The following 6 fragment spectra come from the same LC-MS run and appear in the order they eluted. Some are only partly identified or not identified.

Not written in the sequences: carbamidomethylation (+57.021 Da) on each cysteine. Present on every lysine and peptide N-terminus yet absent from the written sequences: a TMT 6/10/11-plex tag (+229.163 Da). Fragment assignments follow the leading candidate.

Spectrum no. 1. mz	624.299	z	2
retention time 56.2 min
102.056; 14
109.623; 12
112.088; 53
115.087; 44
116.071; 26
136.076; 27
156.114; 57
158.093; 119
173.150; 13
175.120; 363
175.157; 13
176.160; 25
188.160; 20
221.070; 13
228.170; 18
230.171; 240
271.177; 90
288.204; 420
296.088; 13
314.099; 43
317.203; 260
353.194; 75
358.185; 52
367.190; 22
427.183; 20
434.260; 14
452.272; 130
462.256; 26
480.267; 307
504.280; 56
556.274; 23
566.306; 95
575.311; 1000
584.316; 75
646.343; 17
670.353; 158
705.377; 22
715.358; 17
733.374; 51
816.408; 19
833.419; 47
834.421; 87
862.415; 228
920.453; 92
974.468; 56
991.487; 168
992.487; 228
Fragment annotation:
175.120 → y1 +R
288.204 → y2 +L
504.280 → y4 +SE
317.203 → b1 +S
480.267 → b2 +Y
158.093 → y1-NH3
271.177 → y2-NH3
670.353 → y6-H3PO4
833.419 → y7-H3PO4
462.256 → b2-H2O
646.343 → b4-H3PO4
733.374 → b5-H3PO4
862.415 → b6-H3PO4
452.272 → a2
575.311 → prec-H3PO4^2
102.056 → imm. E
112.088 → imm. R-NH3
136.076 → imm. Y
230.171 → intact tag
Proposed peptides:
1) SYPS(+79.97)SELR	very strong
Observed mass: 1246.583 Da

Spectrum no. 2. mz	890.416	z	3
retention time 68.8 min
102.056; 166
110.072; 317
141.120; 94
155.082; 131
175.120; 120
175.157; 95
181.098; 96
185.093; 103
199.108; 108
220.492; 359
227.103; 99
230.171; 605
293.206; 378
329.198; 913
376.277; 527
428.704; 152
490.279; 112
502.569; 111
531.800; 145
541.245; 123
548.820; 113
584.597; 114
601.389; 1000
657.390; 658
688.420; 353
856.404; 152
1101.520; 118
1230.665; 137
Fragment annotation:
376.277 → y1 +K
601.389 → y3 +PQ
688.420 → y4 +S
1230.665 → y9
856.404 → b6
428.704 → b6^2
102.056 → imm. E
110.072 → imm. H
230.171 → intact tag
Proposed peptides:
1) SESHGESS(+79.97)SELGEQDLSPQK	very weak
2) SESHGESSS(+79.97)ELGEQDLSPQK	very weak
3) SESHGES(+79.97)SSELGEQDLSPQK	very weak
Same sequence; the site is what is uncertain.
Taxon: Mus musculus; Observed mass: 2668.226 Da

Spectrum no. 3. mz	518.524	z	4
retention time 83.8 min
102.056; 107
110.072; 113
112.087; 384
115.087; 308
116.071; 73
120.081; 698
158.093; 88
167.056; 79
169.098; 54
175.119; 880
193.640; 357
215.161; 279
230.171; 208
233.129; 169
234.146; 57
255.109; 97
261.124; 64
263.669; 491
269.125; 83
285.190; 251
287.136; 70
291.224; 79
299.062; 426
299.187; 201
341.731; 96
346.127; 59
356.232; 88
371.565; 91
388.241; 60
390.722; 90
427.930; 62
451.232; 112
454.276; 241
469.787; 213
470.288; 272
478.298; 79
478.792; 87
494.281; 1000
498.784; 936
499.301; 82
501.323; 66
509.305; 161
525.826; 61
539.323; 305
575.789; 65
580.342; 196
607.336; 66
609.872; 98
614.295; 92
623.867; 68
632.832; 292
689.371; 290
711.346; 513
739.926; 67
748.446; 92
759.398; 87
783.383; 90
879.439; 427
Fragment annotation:
175.119 → y1 +R
451.232 → y3 +FE
614.295 → y4 +Y
711.346 → y5 +P
879.439 → y7 +PA
575.789 → y9^2 +DR
193.640 → b1^2 +R
158.093 → y1-NH3
287.136 → y2-NH3
263.669 → b3-H3PO4^2
299.187 → b4-H3PO4^2
469.787 → b7-H3PO4^2
102.056 → imm. E
112.087 → imm. R-NH3
120.081 → imm. F
230.171 → intact tag
Proposed peptides:
1) RAS(+79.97)ALIDRPAPYFER	very strong
Observed mass: 2070.067 Da

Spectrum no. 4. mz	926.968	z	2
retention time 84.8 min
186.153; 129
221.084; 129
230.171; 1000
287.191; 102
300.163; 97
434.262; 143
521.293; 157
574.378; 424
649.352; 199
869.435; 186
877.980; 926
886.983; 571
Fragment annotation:
574.378 → y3 +PTK
287.191 → b1 +G
434.262 → b2 +F
521.293 → b3 +S
649.352 → b4 +Q
869.435 → b6 +YG
877.980 → prec-H3PO4^2
230.171 → intact tag
Proposed peptides:
1) GFSQYGVSGS(+79.97)PTK	moderate
2) GFSQYGVS(+79.97)GSPTK	very weak
Same sequence; the site is what is uncertain.
Taxon: Mus musculus; Observed mass: 1851.921 Da

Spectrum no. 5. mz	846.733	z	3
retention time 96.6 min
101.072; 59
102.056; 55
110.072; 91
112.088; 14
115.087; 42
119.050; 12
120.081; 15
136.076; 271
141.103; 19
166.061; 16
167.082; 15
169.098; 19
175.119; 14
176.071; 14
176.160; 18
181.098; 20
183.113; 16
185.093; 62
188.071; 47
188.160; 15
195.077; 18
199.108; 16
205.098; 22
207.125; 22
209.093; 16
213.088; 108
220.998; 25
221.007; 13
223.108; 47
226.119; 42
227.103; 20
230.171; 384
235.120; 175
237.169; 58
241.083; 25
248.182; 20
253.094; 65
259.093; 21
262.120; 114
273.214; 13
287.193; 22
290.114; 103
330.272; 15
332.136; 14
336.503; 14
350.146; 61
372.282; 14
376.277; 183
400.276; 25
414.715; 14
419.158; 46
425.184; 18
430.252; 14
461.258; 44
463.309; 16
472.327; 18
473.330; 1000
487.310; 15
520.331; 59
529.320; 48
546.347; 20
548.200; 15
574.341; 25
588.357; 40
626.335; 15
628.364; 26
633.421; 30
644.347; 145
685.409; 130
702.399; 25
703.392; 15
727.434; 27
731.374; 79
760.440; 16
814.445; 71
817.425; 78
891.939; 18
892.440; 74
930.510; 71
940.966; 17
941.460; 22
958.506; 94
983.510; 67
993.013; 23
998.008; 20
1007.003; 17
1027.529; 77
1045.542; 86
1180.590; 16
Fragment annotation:
376.277 → y1 +K
473.330 → y2 +P
237.169 → y2^2
588.357 → y3 +D
685.409 → y4 +P
287.193 → b1 +G
400.276 → b2 +L
529.320 → b3 +E
644.347 → b4 +D
731.374 → b5 +S
958.506 → b7 +NI
1045.542 → b8 +S
626.335 → b4-H2O
1027.529 → b8-H2O
372.282 → a2
930.510 → a7
185.093 → internal PD-CO
199.108 → internal EP-CO
209.093 → internal EP-H2O
213.088 → internal PD
227.103 → internal EP
241.083 → internal EE-H2O
259.093 → internal EE
102.056 → imm. E
136.076 → imm. Y
230.171 → intact tag
Proposed peptides:
1) GLEDSNISYGS(+79.97)YEEPDPK	weak
2) GLEDSNISYGSY(+79.97)EEPDPK	very weak
3) GLEDSNISY(+79.97)GSYEEPDPK	very weak
Same sequence; the site is what is uncertain.
Taxon: Mus musculus; Observed mass: 2537.177 Da

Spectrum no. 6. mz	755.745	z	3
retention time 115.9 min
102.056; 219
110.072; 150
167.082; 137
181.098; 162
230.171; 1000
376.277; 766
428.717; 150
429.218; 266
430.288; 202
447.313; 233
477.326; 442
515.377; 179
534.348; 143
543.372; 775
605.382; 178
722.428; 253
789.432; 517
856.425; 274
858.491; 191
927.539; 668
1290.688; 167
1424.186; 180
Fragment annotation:
376.277 → y1 +K
477.326 → y2 +T
605.382 → y3 +Q
430.288 → b2 +IS
543.372 → b3 +L
927.539 → b7
858.491 → y6-H3PO4
515.377 → a3
102.056 → imm. E
230.171 → intact tag
Proposed peptides:
1) ISLPETGLAPTPSS(+79.97)QTK	weak
2) ISLPETGLAPTPS(+79.97)SQTK	very weak
3) ISLPETGLAPT(+79.97)PSSQTK	very weak
Same sequence; the site is what is uncertain.
Taxon: Mus musculus; Observed mass: 2264.213 Da

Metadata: The sample was sourced from Mus musculus. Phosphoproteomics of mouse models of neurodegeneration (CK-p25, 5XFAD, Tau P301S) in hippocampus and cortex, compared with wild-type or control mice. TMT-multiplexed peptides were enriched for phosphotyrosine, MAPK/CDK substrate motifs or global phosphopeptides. The sample: method: TMT labelled, phosphopeptide enrichment, LC-MS/MS. Proteins were proteolysed with trypsin. Fragmentation | HCD.